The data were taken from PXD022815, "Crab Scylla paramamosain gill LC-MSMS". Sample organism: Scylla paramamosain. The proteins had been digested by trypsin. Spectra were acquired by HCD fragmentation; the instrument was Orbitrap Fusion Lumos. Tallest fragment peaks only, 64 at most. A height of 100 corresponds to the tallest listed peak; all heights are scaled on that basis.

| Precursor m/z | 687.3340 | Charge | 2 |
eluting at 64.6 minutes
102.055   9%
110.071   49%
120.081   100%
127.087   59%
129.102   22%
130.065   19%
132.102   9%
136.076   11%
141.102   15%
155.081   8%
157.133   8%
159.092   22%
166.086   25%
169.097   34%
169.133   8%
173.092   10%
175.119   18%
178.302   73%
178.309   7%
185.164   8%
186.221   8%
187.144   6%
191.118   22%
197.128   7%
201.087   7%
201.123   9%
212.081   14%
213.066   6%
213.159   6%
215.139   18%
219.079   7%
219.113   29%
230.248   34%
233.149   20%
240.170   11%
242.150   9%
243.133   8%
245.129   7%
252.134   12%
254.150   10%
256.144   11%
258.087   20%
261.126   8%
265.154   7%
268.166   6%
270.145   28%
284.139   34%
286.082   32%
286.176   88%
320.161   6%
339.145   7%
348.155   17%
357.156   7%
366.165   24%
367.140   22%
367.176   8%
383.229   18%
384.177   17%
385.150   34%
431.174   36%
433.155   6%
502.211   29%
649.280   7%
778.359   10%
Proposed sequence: FAEFPWM(ox)AIVF [60%]
Precursor neutral mass: 1372.653 Da
Fragment annotation: 102.055 imm E, 120.081 imm F, 159.092 imm W, 166.086 y1, 191.118 a2, 219.113 b2, 265.154 y2, 320.161 a3, 348.155 b3, 778.359 b6